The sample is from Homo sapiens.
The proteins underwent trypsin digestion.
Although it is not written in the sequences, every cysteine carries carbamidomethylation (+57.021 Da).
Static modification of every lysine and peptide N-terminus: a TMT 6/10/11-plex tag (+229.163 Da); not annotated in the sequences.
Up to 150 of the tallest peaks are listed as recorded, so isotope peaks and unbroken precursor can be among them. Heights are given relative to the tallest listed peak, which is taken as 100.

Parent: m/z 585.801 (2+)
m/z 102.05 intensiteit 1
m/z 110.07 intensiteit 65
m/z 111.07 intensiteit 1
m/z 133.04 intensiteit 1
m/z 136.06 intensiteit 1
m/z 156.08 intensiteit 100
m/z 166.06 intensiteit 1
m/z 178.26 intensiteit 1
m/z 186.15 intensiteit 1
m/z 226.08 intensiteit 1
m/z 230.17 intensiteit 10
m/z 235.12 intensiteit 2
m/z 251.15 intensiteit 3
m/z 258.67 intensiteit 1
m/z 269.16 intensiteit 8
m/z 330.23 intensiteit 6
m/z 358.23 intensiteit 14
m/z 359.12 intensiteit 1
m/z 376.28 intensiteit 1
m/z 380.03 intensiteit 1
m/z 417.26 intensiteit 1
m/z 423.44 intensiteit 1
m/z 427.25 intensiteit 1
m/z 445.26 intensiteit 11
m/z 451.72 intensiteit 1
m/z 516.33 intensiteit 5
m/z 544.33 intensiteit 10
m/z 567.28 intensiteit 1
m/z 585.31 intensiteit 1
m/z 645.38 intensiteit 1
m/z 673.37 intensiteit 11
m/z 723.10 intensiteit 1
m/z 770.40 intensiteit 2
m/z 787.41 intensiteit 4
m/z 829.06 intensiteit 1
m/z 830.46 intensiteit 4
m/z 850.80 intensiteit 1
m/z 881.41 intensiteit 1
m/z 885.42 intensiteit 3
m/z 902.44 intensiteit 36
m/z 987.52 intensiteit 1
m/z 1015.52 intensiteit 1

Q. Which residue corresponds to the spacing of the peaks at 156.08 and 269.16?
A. The peaks are 113.08 apart, matching leucine or isoleucine (L/I) with residue mass 113.08.

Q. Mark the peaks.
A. 156.08 (y1), 269.16 (y2), 358.23 (b1), 445.26 (b2), 544.33 (b3), 673.37 (b4), 787.41 (b5), 902.44 (b6), 1015.52 (b7), 251.15 (y2-H2O), 427.25 (b2-H2O), 885.42 (b6-NH3), 330.23 (a1), 417.26 (a2), 516.33 (a3), 359.12 (int. END), 102.05 (imm E), 110.07 (imm H), 230.17 (cleaved tag), 111.07 (imm H M+1)

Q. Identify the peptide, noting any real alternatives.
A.
#1 QSVENDIH, confident

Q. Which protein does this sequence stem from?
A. Keratin, type I cytoskeletal 18 (KRT18, P05783), residues 176 to 183.

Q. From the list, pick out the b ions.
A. b1, b2, b3, b4, b5, b6 and b7.

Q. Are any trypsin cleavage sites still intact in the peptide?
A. The peptide contains none.